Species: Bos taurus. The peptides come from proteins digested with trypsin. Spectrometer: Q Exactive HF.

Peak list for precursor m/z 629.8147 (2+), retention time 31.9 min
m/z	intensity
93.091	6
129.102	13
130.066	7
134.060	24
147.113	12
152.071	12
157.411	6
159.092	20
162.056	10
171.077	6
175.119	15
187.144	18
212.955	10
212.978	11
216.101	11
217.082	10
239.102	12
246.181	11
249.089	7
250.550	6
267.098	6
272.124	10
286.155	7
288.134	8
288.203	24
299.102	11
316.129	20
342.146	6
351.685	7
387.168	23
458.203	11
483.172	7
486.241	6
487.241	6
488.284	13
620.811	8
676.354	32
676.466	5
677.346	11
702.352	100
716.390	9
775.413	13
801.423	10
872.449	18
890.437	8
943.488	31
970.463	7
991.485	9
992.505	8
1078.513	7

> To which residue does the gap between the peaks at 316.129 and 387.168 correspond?
Here the gap is 71.039, a match for alanine (A) with its residue mass of 71.037.

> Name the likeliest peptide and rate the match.
WEAAVPSSQQR
Match probability: 99%

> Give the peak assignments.
159.09 = imm. W, 175.12 = y1, 272.12 = int(EAA), 286.16 = y2-NH3, 288.13 = a2, 316.13 = b2, 351.69 = y6++, 387.17 = b3, 458.20 = b4, 620.81 = prec-H2O++, 702.35 = y6, 801.42 = y7, 872.45 = y8, 943.49 = y9

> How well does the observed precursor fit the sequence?
Using the theoretical m/z of 629.8124, one obtains an error of +3.7 ppm.

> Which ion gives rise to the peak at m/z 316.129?
Peak m/z 316.129 -> b2: the first 2 residues (WE), charge 1+.

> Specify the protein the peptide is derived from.
Barttin CLCNK type accessory subunit beta (BSND, A0ABI0P5Y7), residues 259 to 269.